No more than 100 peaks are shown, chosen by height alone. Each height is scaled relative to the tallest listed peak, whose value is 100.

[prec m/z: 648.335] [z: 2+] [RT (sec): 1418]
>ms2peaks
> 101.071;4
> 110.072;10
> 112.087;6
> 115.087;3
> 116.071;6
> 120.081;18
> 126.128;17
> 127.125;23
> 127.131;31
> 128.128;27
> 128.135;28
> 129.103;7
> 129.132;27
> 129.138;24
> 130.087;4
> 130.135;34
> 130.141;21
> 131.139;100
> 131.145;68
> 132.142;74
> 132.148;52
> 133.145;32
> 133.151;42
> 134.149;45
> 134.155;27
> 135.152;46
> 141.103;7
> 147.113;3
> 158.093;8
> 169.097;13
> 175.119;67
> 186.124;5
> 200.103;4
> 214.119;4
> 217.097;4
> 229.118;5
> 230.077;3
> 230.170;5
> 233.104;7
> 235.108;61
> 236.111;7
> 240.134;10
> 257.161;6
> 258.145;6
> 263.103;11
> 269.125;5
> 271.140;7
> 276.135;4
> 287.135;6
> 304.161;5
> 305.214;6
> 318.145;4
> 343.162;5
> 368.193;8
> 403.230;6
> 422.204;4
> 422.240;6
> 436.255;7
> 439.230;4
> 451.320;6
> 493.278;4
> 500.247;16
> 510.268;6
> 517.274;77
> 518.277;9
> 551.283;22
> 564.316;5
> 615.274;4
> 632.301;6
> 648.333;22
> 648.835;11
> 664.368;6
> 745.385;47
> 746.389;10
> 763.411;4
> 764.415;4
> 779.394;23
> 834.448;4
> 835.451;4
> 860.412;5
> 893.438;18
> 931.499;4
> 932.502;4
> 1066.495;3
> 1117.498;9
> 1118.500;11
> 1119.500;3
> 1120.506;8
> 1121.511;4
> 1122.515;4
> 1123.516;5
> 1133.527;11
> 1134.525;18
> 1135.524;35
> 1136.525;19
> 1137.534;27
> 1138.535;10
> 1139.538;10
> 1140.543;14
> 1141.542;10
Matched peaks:
112.087: imm R-NH3
126.128: tag reporter
127.125: tag reporter
127.131: tag reporter
128.128: tag reporter
128.135: tag reporter
129.132: tag reporter
129.138: tag reporter
130.135: tag reporter
130.141: tag reporter
131.139: tag reporter
131.145: tag reporter
132.142: tag reporter
132.148: tag reporter
133.145: tag reporter
133.151: tag reporter
134.149: tag reporter
134.155: tag reporter
135.152: tag reporter
158.093: y1-NH3
175.119: y1
287.135: y2-NH3
304.161: y2
305.214: whole tag
343.162: int. IDN
403.230: y3
436.255: b1
500.247: y4-NH3
517.274: y4
518.277: y4 M+1
551.283: b2
615.274: y5-NH3
632.301: y5
648.333: prec++
648.835: prec++ M+1
664.368: b3
745.385: y6
746.389: y6 M+1
779.394: b4
860.412: y7
893.438: b5
Best candidate: (tmtpro)-MDIDNVER, confident
Modifications: a TMTpro tag on the N-terminus; Molecular formula: C47[13C]7H91N13[15N]2O19S; Monoisotopic mass: 1294.6512 Da; Explained intensity: 69%; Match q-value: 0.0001; Source protein: Phospholipid-transporting ATPase ABCA1 (Abca1, P41233); Species: Mus musculus; Precursor neutral mass: 1294.655 Da; Residues the ladder does not order: none

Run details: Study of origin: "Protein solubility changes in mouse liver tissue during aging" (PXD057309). Organism: Mus musculus. The sample: run type: fraction series; material: liver; fraction: 15. Digestion protease: trypsin. MS instrument: Orbitrap Exploris 480 | fragmentation: HCD.